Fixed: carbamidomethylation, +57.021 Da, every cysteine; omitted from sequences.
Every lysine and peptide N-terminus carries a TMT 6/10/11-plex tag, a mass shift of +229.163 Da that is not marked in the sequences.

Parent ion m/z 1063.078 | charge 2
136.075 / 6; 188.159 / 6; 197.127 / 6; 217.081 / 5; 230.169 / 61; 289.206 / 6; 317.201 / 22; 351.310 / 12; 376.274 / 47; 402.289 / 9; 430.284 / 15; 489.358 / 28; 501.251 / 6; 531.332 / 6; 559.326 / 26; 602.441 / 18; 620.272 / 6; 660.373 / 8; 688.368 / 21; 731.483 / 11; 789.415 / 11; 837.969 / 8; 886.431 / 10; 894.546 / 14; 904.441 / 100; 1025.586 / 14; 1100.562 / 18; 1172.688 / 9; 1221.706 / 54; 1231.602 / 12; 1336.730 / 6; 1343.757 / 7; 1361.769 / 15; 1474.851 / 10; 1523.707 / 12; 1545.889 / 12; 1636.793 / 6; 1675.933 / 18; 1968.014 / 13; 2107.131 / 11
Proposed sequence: SLEETDPVMYEILK
Confidence in the match: 99%
Modifications: only the fixed ones
Intensity explained: 81%
Protein match: Serine hydroxymethyltransferase (NEMVEDRAFT_v1g129467, A7SS63)
Organism: Nematostella vectensis
Marked peaks:
  904.44 b6
  230.17 intact tag
  1221.71 y8
  376.27 y1
  489.36 y2
  559.33 b3
  317.20 b1
  688.37 b4
  602.44 y3
  1100.56 b8
  430.28 b2
  894.55 y5
  1025.59 y6
  1523.71 b11
  1231.60 b9
  789.42 b5
  731.48 y4
  886.43 b6-H2O
  402.29 a2
  660.37 a4
  136.08 Y immonium
  620.27 int PVMYE
  531.33 a3
  289.21 a1
  1636.79 b12
  197.13 int PV
  1336.73 y9
  217.08 int TD

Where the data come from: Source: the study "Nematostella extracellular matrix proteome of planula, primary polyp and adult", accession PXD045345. The sample under study is from Nematostella vectensis. Conditions of this sample: material: decellularized mesoglea (extracellular matrix). For digestion, trypsin was used. Acquisition was done on Q Exactive.